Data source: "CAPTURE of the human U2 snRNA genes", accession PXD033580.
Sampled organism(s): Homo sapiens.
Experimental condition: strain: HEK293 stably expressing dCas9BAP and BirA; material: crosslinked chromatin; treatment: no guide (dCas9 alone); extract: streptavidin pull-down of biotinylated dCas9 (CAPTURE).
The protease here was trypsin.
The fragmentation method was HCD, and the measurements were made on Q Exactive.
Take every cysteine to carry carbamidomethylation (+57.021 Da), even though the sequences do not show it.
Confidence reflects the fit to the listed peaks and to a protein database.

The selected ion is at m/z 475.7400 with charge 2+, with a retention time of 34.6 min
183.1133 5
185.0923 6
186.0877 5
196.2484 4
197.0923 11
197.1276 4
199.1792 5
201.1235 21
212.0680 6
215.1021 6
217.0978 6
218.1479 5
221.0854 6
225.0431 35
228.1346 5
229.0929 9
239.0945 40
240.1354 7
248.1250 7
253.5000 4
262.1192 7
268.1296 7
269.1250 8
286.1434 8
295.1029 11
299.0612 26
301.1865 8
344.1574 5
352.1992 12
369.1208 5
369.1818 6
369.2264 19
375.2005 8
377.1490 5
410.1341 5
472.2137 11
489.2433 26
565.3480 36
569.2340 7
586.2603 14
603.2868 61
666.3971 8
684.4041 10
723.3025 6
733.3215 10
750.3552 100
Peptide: SLFNNAER
Match probability: 99%
Modifications: none
Molecular formula: C40H63N13O14
Precursor mass error: +3.9 ppm
Intensity explained: 44%
Bonds covered: 4 of 7
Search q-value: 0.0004
Taxon: Homo sapiens
Residues whose order the peaks leave open: S1-L2, A6-R8
Annotated peaks: 183.11 b2-H2O; 186.09 int(NA); 201.12 b2; 229.09 int(NN); 262.12 int(FN); 375.20 y3; 472.21 y4-NH3; 489.24 y4; 586.26 y5-NH3; 603.29 y5; 733.32 y6-NH3; 750.36 y6